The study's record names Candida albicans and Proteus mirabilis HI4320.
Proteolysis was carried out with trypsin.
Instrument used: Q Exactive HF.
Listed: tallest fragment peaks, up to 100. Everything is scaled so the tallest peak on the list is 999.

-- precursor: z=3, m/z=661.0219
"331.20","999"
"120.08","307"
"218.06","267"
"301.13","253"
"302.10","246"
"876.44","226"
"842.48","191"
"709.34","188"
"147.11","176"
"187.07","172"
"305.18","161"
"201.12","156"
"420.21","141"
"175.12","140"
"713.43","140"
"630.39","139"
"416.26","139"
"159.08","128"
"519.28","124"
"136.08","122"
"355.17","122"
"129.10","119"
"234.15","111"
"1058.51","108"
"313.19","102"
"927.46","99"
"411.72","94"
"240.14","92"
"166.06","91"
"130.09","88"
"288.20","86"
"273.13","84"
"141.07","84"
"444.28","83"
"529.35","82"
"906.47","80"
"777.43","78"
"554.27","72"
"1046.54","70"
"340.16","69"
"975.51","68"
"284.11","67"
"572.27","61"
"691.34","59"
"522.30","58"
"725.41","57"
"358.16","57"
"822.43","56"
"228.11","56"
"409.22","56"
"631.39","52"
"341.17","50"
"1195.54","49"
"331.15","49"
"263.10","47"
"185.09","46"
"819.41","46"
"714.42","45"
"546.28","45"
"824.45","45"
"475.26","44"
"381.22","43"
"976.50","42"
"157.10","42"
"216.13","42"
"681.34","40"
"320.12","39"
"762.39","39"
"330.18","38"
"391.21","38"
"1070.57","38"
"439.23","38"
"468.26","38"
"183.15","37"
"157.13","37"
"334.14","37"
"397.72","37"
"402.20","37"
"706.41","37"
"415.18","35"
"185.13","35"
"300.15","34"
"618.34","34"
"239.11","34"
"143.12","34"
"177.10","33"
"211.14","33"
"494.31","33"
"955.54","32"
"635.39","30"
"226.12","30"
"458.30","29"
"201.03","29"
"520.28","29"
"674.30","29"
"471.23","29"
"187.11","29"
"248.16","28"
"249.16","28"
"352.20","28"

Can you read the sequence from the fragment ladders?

In neutral form, the 3+ precursor at m/z 661.0219 has a mass of 1980.044 Da.

y ladder as read from the C-terminus, with water plus a proton (19.018) as the base:
y1 147.11: +128.09 = K
y2 248.16: +101.05 = T
y3 305.18: +57.02 = G
y4 420.21: +115.03 = D
y5 519.28: +99.07 = V
y6 618.34: +99.06 = V
y8 762.39: +144.05 = possibly G + S (order not shown)
y9 819.41: +57.02 = G
y10 876.44: +57.03 = G
y11 975.51: +99.07 = V
y12 1046.54: +71.03 = A
The gap from the last y ion to the whole peptide (MH+) is 934.51, which corresponds to unidentified residues

b series from the N-terminal end, starting value H+ (1.007):
b2 301.13: +300.12 = possibly H + Y, or N + W (order not shown)
b4 471.23: +170.10 = possibly A + V, or G + L/I (order not shown)
b5 572.27: +101.04 = T
b6 709.34: +137.07 = H
b7 822.43: +113.09 = L/I

From b 822.43, y 1046.54 and the neutral mass: 113.09 = L/I

Sequence with mass gaps: <300.12><170.10>THLLAVGG<144.05>VVDGTK. L = Leu or Ile.

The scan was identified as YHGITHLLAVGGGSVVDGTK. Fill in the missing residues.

YH accounts for the 300.12 gap (calc. 300.122).
GI accounts for the 170.10 gap (calc. 170.106).
GS accounts for the 144.05 gap (calc. 144.053).
The whole peptide comes to 1980.043 Da, against 1980.044 measured.

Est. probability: 99%
Peaks accounted for: {"y1-H2O+": 129.10, "y1-NH3+": 130.09, "imm. Y": 136.08, "y1+": 147.11, "y2+": 248.16, "a2+": 273.13, "b2+": 301.13, "y3+": 305.18, "internal ITH": 352.20, "b6++": 355.17, "y4-H2O+": 402.20, "internal HGIT": 409.22, "b7++": 411.72, "y4+": 420.21, "b8++": 468.26, "b4+": 471.23, "y5+": 519.28, "b5-H2O+": 554.27, "b5+": 572.27, "y6+": 618.34, "a6+": 681.34, "b6-H2O+": 691.34, "b6+": 709.34, "y8+": 762.39, "y9+": 819.41, "b7+": 822.43, "y10+": 876.44, "y11+": 975.51, "y12+": 1046.54}
Probable co-eluting peptide: GEDLEM(+15.99)TIQLR (2+), giving y1+ 175.12, b2+ 187.07, y2+ 288.20, b3+ 302.10, b4+ 415.18, y3+ 416.26, y4+ 529.35, y5+ 630.39, y6+ 777.43, y7+ 906.47